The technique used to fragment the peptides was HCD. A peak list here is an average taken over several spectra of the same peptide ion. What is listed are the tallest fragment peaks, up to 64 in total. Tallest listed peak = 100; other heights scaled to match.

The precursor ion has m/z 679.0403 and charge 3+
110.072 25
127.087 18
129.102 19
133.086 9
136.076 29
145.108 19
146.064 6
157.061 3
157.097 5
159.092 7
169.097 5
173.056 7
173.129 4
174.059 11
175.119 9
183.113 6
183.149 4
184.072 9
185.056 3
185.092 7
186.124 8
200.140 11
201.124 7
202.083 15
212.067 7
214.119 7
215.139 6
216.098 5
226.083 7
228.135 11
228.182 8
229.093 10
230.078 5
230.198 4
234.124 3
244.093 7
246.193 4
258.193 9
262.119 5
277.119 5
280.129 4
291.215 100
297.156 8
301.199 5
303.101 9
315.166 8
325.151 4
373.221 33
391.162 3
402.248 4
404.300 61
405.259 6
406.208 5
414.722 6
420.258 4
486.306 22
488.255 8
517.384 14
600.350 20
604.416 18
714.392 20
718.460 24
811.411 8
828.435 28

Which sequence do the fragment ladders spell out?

With a charge of 3+, the precursor at m/z 679.0403 amounts to 2034.099 Da as a neutral molecule.

y series from the C-terminal end, starting value H2O + H+ (19.018):
y1 291.215: +272.197 = K(+144.10)
y2 404.300: +113.085 = L/I
y3 517.384: +113.084 = L/I
y4 604.416: +87.032 = S
y5 718.460: +114.044 = N
From the final y ion to the full peptide (MH+): 1316.65 = residues left unassigned

b ladder as read from the N-terminus, with a proton (1.007) as the base:
b1 258.193: +257.186 = L/I with the terminal +144.10
b2 373.221: +115.028 = D
b3 486.306: +113.085 = L/I
b4 600.350: +114.044 = N
b5 714.392: +114.042 = N
b6 828.435: +114.043 = N

Given the precursor mass, the b ion at 828.435 and the y ion at 718.460 break bonds that are 489.22 apart: residues left unassigned

That gives [+144.1021]-LDLNNN(489.22 Da)NSLLK[+144.1021]; these steps do not settle the rest. L is written for L/I.

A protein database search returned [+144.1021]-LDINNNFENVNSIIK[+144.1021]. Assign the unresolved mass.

489.22 Da is FENV, whose residues add up to 489.222.
Its calculated mass is 2034.099 Da, and the precursor gives 2034.099.

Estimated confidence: 0.99
Assigned peaks: 291.215: y1 | 404.300: y2 | 517.384: y3 | 604.416: y4 | 718.460: y5 | 258.193: b1 | 373.221: b2 | 486.306: b3 | 600.350: b4 | 714.392: b5 | 828.435: b6 | 811.411: b6-NH3 | 230.198: a1 | 173.129: int. SI-CO | 183.113: int. SI-H2O | 184.072: int. NS-H2O | 186.124: int. NV-CO | 200.140: int. IN-CO | 201.124: int. SI | 202.083: int. NS | 214.119: int. NV | 216.098: int. EN-CO | 226.083: int. EN-H2O | 228.135: int. IN | 229.093: int. NN | 234.124: int. NF-CO | 244.093: int. EN | 262.119: int. NF | 277.119: int. FE | 297.156: int. NSI-H2O | 315.166: int. NSI | 391.162: int. NFE | 145.108: intact tag